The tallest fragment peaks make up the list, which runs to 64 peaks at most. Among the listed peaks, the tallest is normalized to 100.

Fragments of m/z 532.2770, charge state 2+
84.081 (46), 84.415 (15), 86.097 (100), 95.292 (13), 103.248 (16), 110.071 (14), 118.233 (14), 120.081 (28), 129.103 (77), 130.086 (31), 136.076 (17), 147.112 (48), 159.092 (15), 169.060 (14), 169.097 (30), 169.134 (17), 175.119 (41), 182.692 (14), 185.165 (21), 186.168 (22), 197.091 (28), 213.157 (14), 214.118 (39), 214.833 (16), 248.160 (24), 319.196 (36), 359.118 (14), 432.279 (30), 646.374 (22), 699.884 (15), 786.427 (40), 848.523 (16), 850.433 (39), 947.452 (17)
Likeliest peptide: VNGM[+15.9949]DVLATK
Chance of being right: 99%
Other possibilities: none close
Molecular formula: C44H78N12O16S
Calculated mass: 1062.5379 Da
Measured neutral mass: 1062.539 Da
Stretches of unproven order: V1-N2, G3-M4, D5-V6
Annotated peaks:
| m/z | ion |
|---|---|
| 147.112 | y1 |
| 248.160 | y2 |
| 319.196 | y3 |
| 432.279 | y4 |
| 646.374 | y6 |
| 850.433 | y8 |
| 214.118 | b2 |
| 129.103 | y1-H2O |
| 130.086 | y1-NH3 |
| 786.427 | y8-CH4SO |
| 947.452 | y9-NH3 |
| 197.091 | b2-NH3 |
| 185.165 | int(VL-CO) |
| 213.157 | int(VL) |
| 84.081 | imm. K-NH3 |
| 86.097 | imm. L/I |

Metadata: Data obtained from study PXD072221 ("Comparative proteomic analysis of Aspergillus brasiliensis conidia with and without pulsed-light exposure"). Sample organism: Aspergillus brasiliensis CBS 101740. The protein sample was treated with trypsin for digestion. The mass spectrometer was Q Exactive HF.